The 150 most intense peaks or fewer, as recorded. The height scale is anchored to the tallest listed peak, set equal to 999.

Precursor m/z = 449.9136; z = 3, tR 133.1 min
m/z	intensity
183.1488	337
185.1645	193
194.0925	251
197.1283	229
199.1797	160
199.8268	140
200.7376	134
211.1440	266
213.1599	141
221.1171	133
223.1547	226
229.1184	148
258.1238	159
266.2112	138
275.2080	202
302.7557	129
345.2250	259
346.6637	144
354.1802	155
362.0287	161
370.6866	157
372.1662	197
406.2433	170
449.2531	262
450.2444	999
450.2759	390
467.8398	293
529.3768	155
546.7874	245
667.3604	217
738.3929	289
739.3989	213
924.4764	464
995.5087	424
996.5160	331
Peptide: AALPAWANFMKK (confidence 99%)
Precursor error: +1.5 ppm
Explained intensity: 30%
Taxon: Chlorobaculum tepidum
Observed mass: 1346.719 Da
Explained peaks:
275.2080 → y2
667.3604 → y5
738.3929 → y6
924.4764 → y7
995.5087 → y8
546.7874 → y9^2
372.1662 → internal WAN
739.3989 → y6 iso1
996.5160 → y8 iso1

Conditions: Derived from Chlorobaculum tepidum TLS. Recorded for this sample: material: whole cell lysate; time: 40 hours post incubation. The protease here was trypsin. Dissociation method: HCD.